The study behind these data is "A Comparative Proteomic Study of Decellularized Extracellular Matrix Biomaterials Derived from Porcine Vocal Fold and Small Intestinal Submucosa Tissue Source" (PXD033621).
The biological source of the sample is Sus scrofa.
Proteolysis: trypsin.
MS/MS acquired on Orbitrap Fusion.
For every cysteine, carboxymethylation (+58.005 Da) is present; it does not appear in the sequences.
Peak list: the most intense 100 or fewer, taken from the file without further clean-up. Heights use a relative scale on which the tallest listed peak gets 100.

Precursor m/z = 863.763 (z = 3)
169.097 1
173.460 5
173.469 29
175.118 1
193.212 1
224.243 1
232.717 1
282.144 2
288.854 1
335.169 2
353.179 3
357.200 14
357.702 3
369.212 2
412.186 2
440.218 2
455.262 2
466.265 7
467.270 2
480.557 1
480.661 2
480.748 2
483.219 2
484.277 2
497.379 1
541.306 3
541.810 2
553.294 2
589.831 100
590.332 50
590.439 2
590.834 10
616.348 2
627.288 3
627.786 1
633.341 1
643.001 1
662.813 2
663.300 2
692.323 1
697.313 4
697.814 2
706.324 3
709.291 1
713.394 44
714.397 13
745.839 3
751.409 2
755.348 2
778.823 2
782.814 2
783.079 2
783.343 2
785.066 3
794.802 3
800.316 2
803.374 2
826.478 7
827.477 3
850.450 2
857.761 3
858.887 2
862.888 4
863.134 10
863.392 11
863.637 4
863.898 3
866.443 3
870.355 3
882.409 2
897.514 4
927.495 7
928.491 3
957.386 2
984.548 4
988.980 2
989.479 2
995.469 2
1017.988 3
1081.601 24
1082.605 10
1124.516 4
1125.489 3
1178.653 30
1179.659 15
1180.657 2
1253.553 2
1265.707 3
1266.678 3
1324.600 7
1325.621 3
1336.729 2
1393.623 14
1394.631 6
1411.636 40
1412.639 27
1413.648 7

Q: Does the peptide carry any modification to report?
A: No, none.

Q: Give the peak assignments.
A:
| m/z | ion |
|---|---|
| 175.118 | y1+ +R |
| 616.348 | y6+ |
| 713.394 | y7+ +P |
| 357.200 | y7++ |
| 826.478 | y8+ +L |
| 897.514 | y9+ +A |
| 984.548 | y10+ +S |
| 1081.601 | y11+ +P |
| 541.306 | y11++ |
| 1178.653 | y12+ +P |
| 589.831 | y12++ |
| 633.341 | y13++ +S |
| 1336.729 | y14+ +A |
| 455.262 | b5+ |
| 751.409 | b8+ +PAQ |
| 866.443 | b9+ +D |
| 1124.516 | b11+ +EE |
| 1253.553 | b12+ +E |
| 627.288 | b12++ |
| 1324.600 | b13+ +A |
| 1411.636 | b14+ +S |
| 706.324 | b14++ |
| 803.374 | b16++ +PP |
| 882.409 | b18++ +SA |
| 1393.623 | b14-H2O+ |
| 697.313 | b14-H2O++ |
| 745.839 | b15-H2O++ |
| 857.761 | prec-H2O+++ |
| 169.097 | internal AP |
| 282.144 | internal SPP |
| 369.212 | internal PSAL |
| 412.186 | internal PAQD |
| 466.265 | internal PPSAL |
| 357.702 | y7++ isotope |
| 467.270 | internal PPSAL isotope |
| 541.810 | y11++ isotope |
| 590.332 | y12++ isotope |
| 590.834 | y12++ 2nd isotope |
| 627.786 | b12++ isotope |
| 697.814 | b14-H2O++ isotope |
| 714.397 | y7+ isotope |
| 827.477 | y8+ isotope |
| 1082.605 | y11+ isotope |
| 1179.659 | y12+ isotope |
| 1180.657 | y12+ 2nd isotope |
| 1394.631 | b14-H2O+ isotope |
| 1412.639 | b14+ isotope |
| 1413.648 | b14+ 2nd isotope |

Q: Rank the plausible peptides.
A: KPGTAPAQDEEEASPPSALPPGLSSR, secure

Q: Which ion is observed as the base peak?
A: At m/z 589.831: y12++, corresponding to the last 12 residues (PPSALPPGLSSR), charge 2+.

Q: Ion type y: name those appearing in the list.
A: y1, y6, y7, y8, y9, y10, y11, y12, y13 and y14.

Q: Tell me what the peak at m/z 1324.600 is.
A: Assignment for m/z 1324.600: b13+, i.e. the first 13 residues (KPGTAPAQDEEEA), charge 1+.

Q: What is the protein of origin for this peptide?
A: Myosin-binding protein C, slow-type (MYBPC1, A0A4X1T308), residues 77 to 102 (shared; other genes: 3).